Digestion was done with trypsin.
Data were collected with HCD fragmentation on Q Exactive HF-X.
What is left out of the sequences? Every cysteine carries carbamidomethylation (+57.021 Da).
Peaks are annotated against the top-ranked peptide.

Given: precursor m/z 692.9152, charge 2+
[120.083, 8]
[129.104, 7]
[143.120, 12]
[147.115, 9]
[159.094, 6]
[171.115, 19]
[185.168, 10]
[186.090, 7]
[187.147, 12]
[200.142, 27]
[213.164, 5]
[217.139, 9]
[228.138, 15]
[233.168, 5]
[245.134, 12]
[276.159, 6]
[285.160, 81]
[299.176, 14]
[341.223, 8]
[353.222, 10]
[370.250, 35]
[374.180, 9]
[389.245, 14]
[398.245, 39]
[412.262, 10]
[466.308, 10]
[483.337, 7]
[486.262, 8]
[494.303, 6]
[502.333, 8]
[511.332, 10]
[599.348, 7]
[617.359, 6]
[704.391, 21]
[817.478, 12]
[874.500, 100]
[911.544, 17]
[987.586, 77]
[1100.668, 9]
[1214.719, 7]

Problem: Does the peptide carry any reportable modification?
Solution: No modification to report.

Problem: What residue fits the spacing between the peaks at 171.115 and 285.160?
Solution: The separation is 114.045, consistent with asparagine (N) at residue mass 114.043.

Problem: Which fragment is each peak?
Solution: 129.104: y1-H2O, 143.120: a2, 147.115: y1, 171.115: b2, 186.090: internal AN, 200.142: internal NI-CO, 228.138: internal NI, 276.159: y2, 285.160: b3, 299.176: internal ANI, 341.223: internal NIL, 370.250: a4, 389.245: y3, 398.245: b4, 412.262: internal ANIL, 483.337: a5, 494.303: b5-NH3, 502.333: y4, 511.332: b5, 599.348: y5-H2O, 617.359: y5, 704.391: y6, 817.478: y7, 874.500: y8, 987.586: y9, 1100.668: y10, 1214.719: y11

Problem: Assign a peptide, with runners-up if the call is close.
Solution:
  VANILGISDILEK	0.99

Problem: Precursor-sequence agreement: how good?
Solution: That is an error of +13.4 ppm, since the calculated m/z is 692.9059.

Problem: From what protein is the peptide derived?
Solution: ABC transporter ATP-binding protein (CKN69_08235, A0A2R7ZZB0, Carnobacterium divergens), residues 128 to 140 (shared; other genes: 1).

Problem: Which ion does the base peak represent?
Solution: m/z 874.500 = y8; the last 8 residues (GISDILEK), charge 1+.

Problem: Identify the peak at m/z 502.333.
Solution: Identity of m/z 502.333: y4 - the last 4 residues (ILEK), charge 1+.